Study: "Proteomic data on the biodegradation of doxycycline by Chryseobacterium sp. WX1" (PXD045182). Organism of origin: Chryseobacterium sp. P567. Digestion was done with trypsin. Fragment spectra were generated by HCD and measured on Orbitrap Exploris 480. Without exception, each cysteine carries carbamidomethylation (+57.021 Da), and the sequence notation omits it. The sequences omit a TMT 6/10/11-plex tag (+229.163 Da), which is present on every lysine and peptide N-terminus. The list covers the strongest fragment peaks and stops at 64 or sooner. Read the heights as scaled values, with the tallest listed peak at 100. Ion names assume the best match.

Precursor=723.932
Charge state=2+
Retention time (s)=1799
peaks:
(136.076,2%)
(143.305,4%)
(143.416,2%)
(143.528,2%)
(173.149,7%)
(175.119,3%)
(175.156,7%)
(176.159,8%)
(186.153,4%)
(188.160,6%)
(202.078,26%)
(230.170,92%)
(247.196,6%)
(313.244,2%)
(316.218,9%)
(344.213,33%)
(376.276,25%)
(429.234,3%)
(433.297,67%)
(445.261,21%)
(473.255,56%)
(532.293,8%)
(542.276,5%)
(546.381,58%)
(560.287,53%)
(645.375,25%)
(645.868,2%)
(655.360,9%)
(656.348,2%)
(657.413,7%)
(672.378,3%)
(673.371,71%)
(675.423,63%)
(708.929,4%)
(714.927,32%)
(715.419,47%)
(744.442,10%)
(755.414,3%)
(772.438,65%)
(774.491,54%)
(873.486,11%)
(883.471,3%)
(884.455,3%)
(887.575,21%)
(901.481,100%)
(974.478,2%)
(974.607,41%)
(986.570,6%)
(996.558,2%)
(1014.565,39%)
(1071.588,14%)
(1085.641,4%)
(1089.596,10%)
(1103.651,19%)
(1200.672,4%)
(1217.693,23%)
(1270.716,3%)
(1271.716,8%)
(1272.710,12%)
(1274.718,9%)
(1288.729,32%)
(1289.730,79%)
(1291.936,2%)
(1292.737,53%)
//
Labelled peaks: 230.17 is tag ion, 316.22 is a1, 344.21 is b1, 376.28 is y1, 429.23 is internal ESLV, 433.30 is y2, 445.26 is a2, 473.26 is b2, 532.29 is a3, 542.28 is b3-H2O, 546.38 is y3, 560.29 is b3, 645.38 is a4, 655.36 is b4-H2O, 656.35 is b4-NH3, 657.41 is y4-H2O, 673.37 is b4, 675.42 is y4, 714.93 is prec-H2O++, 715.42 is prec-NH3++, 744.44 is a5, 755.41 is b5-NH3, 772.44 is b5, 774.49 is y5, 873.49 is a6, 883.47 is b6-H2O, 884.46 is b6-NH3, 887.58 is y6, 901.48 is b6, 974.61 is y7, 986.57 is a7, 996.56 is b7-H2O, 1014.57 is b7, 1071.59 is b8, 1085.64 is y8-H2O, 1103.65 is y8
Best match: NESLVEIGK
Chance of being right: 0.99
Cleavages seen: 8 of 8; Measured neutral mass: 1445.849 Da; Order taken from the database: none